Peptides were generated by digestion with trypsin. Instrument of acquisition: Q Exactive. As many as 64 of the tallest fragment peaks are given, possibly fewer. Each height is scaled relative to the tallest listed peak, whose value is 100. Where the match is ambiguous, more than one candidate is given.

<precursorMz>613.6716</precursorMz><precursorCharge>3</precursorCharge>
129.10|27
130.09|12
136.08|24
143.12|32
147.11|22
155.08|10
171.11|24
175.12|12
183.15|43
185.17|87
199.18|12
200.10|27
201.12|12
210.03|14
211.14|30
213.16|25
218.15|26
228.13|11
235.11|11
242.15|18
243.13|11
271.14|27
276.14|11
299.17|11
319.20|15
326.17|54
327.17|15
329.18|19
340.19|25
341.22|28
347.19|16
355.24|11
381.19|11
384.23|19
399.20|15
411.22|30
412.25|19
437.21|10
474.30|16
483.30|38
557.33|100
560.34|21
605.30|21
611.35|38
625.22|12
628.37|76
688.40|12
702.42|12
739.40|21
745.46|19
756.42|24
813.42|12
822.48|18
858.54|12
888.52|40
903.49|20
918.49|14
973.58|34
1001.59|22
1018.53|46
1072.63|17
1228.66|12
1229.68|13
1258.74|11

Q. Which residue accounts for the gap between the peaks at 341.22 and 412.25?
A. The interval measures 71.03 and matches alanine (A), residue mass 71.04.

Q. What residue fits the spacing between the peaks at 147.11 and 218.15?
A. Spacing 71.04 -> alanine (A), residue mass 71.04.

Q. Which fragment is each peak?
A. y1-H2O at 129.10, y1-NH3 at 130.09, y1 at 147.11, int PL-CO at 183.15, a2 at 185.17, int QA at 200.10, y2-NH3 at 201.12, int PL at 211.14, b2 at 213.16, y2 at 218.15, int VQ at 228.13, int LE at 243.13, int QAA at 271.14, int FQ at 276.14, int VQA at 299.17, int PLD at 326.17, y3-H2O at 329.18, int PLE at 340.19, b3 at 341.22, y3 at 347.19, int QAAQ at 399.20, int APLE at 411.22, b4 at 412.25, y5 at 557.33, b6 at 611.35, y6 at 628.37, y7-NH3 at 739.40, y8 at 903.49, y9 at 1018.53, y11 at 1228.66, y11 13C at 1229.68

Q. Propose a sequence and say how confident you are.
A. LVQAAQPLDFQAPLEAK (confident)
Likely co-fragmented peptide: GIAFIEYETEQGAITAK (3+), giving b2 at 171.11, b3 at 242.15, y3 at 319.20, y6 at 560.34, y7 at 688.40, y9 at 918.49